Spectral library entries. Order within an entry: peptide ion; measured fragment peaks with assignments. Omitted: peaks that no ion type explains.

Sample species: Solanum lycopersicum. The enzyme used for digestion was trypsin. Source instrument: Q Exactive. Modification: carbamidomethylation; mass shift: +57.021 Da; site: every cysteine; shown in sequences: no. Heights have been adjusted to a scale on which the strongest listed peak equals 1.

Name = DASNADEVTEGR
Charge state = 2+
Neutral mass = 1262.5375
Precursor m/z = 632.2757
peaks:
159.077 <0.50> "a2";
187.072 <0.80> "b2";
232.141 <0.27> "y2";
690.344 <0.97> "y6";
805.374 <1.00> "y7";
876.408 <0.99> "y8";
1077.478 <0.36> "y10"
Confidence in the match: 99%

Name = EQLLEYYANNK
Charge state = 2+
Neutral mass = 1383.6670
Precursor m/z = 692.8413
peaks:
129.102 <1.00> "y1-H2O";
130.086 <0.14> "y1-NH3";
136.076 <0.48> "immonium Y";
147.112 <0.21> "y1";
240.098 <0.81> "b2-H2O";
243.134 <0.11> "int LE";
258.108 <0.83> "b2";
261.157 <0.12> "y2";
353.181 <0.71> "b3-H2O";
358.171 <0.12> "y3-NH3";
375.199 <0.36> "y3";
446.241 <0.33> "y4";
609.300 <0.20> "y5";
772.360 <0.52> "y6";
901.404 <0.40> "y7";
1014.496 <0.42> "y8"
Confidence in the match: 99%

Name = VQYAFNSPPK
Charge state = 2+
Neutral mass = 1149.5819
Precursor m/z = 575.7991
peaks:
120.081 <0.33> "immonium F";
129.103 <0.44> "y1-H2O";
130.086 <0.13> "y1-NH3";
136.076 <1.00> "immonium Y";
147.113 <0.19> "y1";
200.140 <0.06> "a2";
211.107 <0.22> "b2-NH3";
228.134 <0.42> "b2";
235.105 <0.03> "int YA";
244.165 <0.19> "y2";
323.210 <0.04> "y3-H2O";
341.218 <0.77> "y3";
428.252 <0.16> "y4";
517.263 <0.04> "y9-H2O²⁺";
542.293 <0.11> "y5";
689.362 <0.11> "y6";
760.402 <0.23> "y7";
923.463 <0.51> "y8";
1034.487 <0.05> "y9-NH3"
Confidence in the match: 99%

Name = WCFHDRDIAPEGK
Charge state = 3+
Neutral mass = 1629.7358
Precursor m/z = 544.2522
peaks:
110.071 <0.06> "immonium H";
120.081 <0.11> "immonium F";
129.102 <0.46> "y1-H2O";
130.086 <0.21> "y1-NH3";
141.102 <0.06> "int AP-CO";
147.113 <0.22> "y1";
159.092 <1.00> "immonium W";
169.097 <0.06> "int AP";
186.124 <0.09> "y2-H2O";
187.107 <0.03> "y2-NH3";
199.108 <0.06> "int PE-CO";
204.134 <0.53> "y2";
227.103 <0.16> "int PE";
284.124 <0.11> "int PEG";
315.167 <0.07> "y3-H2O";
319.121 <0.03> "a2";
333.179 <0.03> "y3";
347.118 <0.06> "b2";
412.220 <0.03> "y4-H2O";
430.230 <0.28> "y4";
500.691 <0.34> "b7-NH3²⁺";
500.758 <0.04> "y9²⁺";
501.269 <0.07> "y5";
509.206 <0.06> "b7²⁺";
538.581 <0.09> "p-NH3³⁺";
538.913 <0.13> "p-NH3³⁺ M+1";
557.232 <0.11> "b8-NH3²⁺";
569.290 <0.11> "y10²⁺";
592.749 <0.23> "b9-NH3²⁺";
642.820 <0.11> "y11²⁺";
643.319 <0.12> "y11²⁺ M+1";
705.801 <0.08> "b11-NH3²⁺";
722.838 <0.15> "y12²⁺";
1184.492 <0.11> "b9-NH3"
Confidence in the match: 99%

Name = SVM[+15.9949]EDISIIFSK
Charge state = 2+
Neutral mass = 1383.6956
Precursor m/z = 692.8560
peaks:
120.081 <0.35> "immonium F";
129.102 <0.31> "y1-H2O";
130.087 <0.05> "y1-NH3";
147.113 <0.20> "y1";
159.113 <1.00> "a2";
173.128 <0.20> "int IS-CO";
187.108 <0.42> "b2";
201.123 <0.09> "int IS";
234.145 <0.41> "y2";
259.076 <0.08> "int M[+15.9949]E-H2O";
261.160 <0.06> "int IF";
277.086 <0.27> "int M[+15.9949]E";
314.207 <0.07> "int ISI";
334.143 <0.09> "b3";
381.213 <0.48> "y3";
392.113 <0.21> "int M[+15.9949]ED";
494.300 <0.35> "y4";
807.497 <0.21> "y7";
922.528 <0.22> "y8";
1051.558 <0.32> "y9";
1134.609 <0.11> "y10-CH4SO";
1198.597 <0.19> "y10"
Confidence in the match: 99%